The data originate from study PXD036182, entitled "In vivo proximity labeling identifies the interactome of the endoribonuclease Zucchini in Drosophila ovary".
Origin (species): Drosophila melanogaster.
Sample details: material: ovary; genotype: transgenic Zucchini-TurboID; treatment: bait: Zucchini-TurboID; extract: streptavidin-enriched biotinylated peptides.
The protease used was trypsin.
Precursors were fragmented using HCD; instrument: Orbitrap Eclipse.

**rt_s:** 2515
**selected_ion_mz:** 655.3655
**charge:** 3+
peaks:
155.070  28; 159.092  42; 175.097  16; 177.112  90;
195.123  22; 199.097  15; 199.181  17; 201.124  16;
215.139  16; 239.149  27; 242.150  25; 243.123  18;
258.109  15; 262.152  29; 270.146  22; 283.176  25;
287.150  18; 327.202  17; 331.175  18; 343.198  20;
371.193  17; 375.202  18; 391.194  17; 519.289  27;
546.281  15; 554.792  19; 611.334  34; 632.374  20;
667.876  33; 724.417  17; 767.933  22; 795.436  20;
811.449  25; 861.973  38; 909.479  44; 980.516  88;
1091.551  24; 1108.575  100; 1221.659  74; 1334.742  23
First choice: AGITSSLLLQANYIKESR
Posterior probability: 0.99
Modifications: none
Theoretical neutral mass: 1963.0738 Da
Precursor error: +0.4 ppm
Intensity explained: 64%
Stretches of unproven order: A1-I3, S17-R18
Peak labels: 201.124 int SL; 215.139 int IT; 242.150 b3; 262.152 y2; 343.198 b4; 391.194 y3; 519.289 y4; 546.281 y9-NH3^2+; 554.792 y9^2+; 611.334 y10^2+; 632.374 y5; 667.876 y11^2+; 724.417 y12^2+; 767.933 y13^2+; 795.436 y6; 811.449 y14^2+; 861.973 y15^2+; 909.479 y7; 980.516 y8; 1091.551 y9-NH3; 1108.575 y9; 1221.659 y10; 1334.742 y11